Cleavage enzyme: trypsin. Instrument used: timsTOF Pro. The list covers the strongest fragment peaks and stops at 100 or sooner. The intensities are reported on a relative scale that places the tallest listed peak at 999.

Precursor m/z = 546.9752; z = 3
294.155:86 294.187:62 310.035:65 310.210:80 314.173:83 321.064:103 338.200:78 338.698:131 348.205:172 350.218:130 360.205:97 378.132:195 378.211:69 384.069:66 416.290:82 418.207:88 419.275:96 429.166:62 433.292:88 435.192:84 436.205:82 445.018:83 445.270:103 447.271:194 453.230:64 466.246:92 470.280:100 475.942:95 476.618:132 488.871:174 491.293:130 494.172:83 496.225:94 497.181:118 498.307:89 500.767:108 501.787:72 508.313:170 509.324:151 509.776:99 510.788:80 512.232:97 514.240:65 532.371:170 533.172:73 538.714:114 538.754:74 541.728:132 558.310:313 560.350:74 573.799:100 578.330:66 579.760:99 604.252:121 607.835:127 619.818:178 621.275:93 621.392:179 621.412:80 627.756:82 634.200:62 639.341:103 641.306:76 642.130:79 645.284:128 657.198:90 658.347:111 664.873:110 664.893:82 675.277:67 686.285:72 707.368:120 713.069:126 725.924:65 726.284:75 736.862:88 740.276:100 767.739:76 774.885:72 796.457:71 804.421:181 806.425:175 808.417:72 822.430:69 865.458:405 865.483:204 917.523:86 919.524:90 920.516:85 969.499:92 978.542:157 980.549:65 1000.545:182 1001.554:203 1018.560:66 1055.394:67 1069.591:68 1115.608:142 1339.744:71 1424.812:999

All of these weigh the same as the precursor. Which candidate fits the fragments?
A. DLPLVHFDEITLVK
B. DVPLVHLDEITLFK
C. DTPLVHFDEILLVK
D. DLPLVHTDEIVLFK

Option B, DVPLVHLDEITLFK.

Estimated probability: 99%
Matched peaks: 1424.812 y12; 865.458 y7; 558.310 y9^2; 447.271 PLVH internal; 621.392 y5; 508.313 y4; 978.542 y8; 1115.608 y9; 350.218 LVH internal; 491.293 y4-NH3; 607.835 y10^2; 500.767 b9-H2O^2; 310.210 VPL internal; 560.350 PLVHL internal